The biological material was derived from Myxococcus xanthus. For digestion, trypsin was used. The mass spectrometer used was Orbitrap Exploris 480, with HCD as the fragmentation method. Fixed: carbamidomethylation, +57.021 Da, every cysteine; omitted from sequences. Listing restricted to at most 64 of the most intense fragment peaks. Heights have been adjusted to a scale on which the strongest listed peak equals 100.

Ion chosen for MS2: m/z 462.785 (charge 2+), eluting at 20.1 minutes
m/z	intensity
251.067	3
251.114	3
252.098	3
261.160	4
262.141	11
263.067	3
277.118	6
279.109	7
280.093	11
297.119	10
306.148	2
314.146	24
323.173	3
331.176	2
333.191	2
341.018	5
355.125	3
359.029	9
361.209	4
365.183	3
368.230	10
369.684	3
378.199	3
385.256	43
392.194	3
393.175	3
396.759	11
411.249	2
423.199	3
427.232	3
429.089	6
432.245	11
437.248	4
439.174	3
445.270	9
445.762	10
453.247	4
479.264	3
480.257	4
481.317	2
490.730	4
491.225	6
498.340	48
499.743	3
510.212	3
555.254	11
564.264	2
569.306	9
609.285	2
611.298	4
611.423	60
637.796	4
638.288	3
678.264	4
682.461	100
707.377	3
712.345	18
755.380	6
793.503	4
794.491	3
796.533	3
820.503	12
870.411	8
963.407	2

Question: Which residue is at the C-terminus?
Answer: Arginine, i.e. R.

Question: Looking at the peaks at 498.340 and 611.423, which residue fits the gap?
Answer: Between the peaks lies a gap of 113.083, matching leucine or isoleucine (L/I), for which the residue mass is 113.084.

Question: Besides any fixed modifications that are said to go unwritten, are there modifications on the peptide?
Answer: No, there is none to report.

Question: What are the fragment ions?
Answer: 297.119 b3-17, 314.146 b3, 368.230 y3-17, 385.256 y3, 427.232 b4, 481.317 y4-17, 498.340 y4, 611.423 y5, 682.461 y6

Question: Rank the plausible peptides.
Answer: NQAILPLR (confident, 99%)
Probably co-isolated: LFEQDWHAVDK (3+), giving 261.160 b2, 262.141 y2, 361.209 y3, 432.245 y4, 569.306 y5, 755.380 y6, 870.411 y7